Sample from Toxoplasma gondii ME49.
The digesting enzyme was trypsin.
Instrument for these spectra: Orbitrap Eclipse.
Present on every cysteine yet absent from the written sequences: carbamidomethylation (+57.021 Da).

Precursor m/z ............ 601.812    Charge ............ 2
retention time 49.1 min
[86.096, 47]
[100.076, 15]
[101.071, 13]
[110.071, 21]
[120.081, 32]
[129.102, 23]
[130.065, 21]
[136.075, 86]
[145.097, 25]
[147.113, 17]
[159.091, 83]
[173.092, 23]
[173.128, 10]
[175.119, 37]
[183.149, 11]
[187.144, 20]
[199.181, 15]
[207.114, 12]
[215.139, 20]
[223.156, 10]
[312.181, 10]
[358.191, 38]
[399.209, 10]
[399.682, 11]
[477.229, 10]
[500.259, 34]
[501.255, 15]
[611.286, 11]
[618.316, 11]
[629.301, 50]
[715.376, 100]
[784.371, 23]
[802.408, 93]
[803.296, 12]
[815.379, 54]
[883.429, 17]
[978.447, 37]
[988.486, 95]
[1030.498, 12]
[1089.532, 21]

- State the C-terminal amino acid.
  R, that is, arginine.

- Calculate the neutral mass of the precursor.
  Evaluating 2 × (m/z − 1.00728) gives 1201.609 Da.

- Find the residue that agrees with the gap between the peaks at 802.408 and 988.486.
  A residue mass of 186.079, that of tryptophan (W), matches the observed gap of 186.078.

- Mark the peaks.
  y1 at 175.119 | y5 at 618.316 | y6 at 715.376 | y6^2 at 358.191 | y7 at 802.408 | y8 at 988.486 | y9 at 1089.532 | b2 at 215.139 | a2 at 187.144 | imm(L/I) at 86.096 | imm(Q) at 101.071 | imm(W) at 159.091

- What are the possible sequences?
  LTWSPQESVR - secure
Likely co-fragmented peptide: ATSM(+15.99)DHGMQYSSIYWETSHR (4+), giving b2 at 173.092 | y3 at 399.209 | y4 at 500.259 | y5 at 629.301 | y6 at 815.379 | y7 at 978.447